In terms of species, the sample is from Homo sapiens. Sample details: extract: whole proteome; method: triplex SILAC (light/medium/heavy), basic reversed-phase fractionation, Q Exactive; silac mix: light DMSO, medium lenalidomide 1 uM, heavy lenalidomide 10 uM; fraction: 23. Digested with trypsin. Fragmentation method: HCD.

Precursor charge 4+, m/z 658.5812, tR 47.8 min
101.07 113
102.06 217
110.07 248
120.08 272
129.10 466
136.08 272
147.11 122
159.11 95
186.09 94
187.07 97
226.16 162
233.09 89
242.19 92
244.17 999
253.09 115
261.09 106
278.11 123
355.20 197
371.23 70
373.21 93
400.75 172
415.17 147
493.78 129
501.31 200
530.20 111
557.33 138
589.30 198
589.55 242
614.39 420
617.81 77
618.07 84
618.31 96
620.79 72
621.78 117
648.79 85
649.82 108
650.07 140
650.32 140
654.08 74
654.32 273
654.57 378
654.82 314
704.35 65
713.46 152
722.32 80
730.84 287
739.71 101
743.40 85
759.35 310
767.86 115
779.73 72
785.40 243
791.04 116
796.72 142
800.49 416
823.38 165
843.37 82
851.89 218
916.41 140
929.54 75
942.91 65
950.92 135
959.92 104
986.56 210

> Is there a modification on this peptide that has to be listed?
No, none to report.

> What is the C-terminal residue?
That is lysine (K).

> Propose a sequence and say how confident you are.
YNHDGEAGRLEAFGQGESVLKEPK (high, 99%)

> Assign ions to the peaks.
101.07	imm. Q
102.06	imm. E
110.07	imm. H
120.08	imm. F
129.10	y1-H2O
136.08	imm. Y
147.11	y1
186.09	internal GQ
187.07	internal GE
226.16	y2-H2O
242.19	internal LK
244.17	y2
253.09	internal HD
261.09	b2-NH3
278.11	b2
355.20	y3-H2O
371.23	internal LKE
373.21	y3
400.75	y7^2
415.17	b3
493.78	y9^2
501.31	y4
530.20	b4
589.30	y22^4
589.55	y22^4 iso1
614.39	y5
617.81	y23^4
618.07	y23^4 iso1
618.31	y23^4 iso2
621.78	b11^2
648.79	b12-NH3^2
654.08	precursor-H2O^4
654.32	precursor-NH3^4
654.57	precursor-NH3^4 iso1
654.82	precursor-NH3^4 iso2
713.46	y6
722.32	b13-NH3^2
730.84	b13^2
739.71	y21^3
759.35	b14^2
785.40	y22^3
796.72	b22^3
800.49	y7
823.38	b15^2
843.37	b16-NH3^2
851.89	b16^2
916.41	b17^2
929.54	y8
950.92	b18-H2O^2
959.92	b18^2
986.56	y9